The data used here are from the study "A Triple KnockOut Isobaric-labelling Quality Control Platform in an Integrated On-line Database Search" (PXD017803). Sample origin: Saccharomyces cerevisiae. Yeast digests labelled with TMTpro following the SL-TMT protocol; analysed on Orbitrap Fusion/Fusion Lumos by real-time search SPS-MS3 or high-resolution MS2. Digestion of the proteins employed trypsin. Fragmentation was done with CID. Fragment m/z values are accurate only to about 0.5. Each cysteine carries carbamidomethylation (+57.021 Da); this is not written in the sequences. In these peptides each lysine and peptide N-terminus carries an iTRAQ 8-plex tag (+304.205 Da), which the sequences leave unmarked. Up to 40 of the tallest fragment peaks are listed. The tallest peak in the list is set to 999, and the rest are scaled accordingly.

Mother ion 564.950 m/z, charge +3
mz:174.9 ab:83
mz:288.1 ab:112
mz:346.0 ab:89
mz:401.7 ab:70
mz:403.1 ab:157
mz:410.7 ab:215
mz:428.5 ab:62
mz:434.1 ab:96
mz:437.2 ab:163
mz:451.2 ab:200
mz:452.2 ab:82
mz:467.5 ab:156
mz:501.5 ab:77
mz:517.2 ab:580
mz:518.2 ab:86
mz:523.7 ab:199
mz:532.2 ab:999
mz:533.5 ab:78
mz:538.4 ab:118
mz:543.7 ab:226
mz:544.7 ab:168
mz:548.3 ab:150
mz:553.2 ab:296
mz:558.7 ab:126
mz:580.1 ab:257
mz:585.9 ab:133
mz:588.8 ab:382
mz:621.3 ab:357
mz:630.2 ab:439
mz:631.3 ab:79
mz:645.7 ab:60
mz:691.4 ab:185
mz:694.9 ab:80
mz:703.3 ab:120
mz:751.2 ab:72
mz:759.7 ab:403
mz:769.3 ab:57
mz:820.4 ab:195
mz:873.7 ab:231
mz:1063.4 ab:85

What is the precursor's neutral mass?
Subtract 1.00728 from the m/z and multiply the result by 3: 1691.828 Da.

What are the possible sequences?
1. EQEENEINDIR - 0.99

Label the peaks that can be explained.
174.9 = y(1), 288.1 = y(2), 403.1 = y(3), 517.2 = y(4), 437.2 = y(7)^2+, 501.5 = y(8)^2+, 434.1 = b(1), 691.4 = b(3), 820.4 = b(4), 410.7 = b(4)^2+, 467.5 = b(5)^2+, 1063.4 = b(6), 532.2 = b(6)^2+, 588.8 = b(7)^2+, 645.7 = b(8)^2+, 703.3 = b(9)^2+, 759.7 = b(10)^2+, 621.3 = y(10)-H2O^2+, 630.2 = y(5) or y(10)^2+, 518.2 = y(4) 13C

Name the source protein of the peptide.
Fe-S cluster assembly protein DRE2 (DRE2, P36152), residues 272 to 282.

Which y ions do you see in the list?
y1, y2, y3, y4, y7 and y8.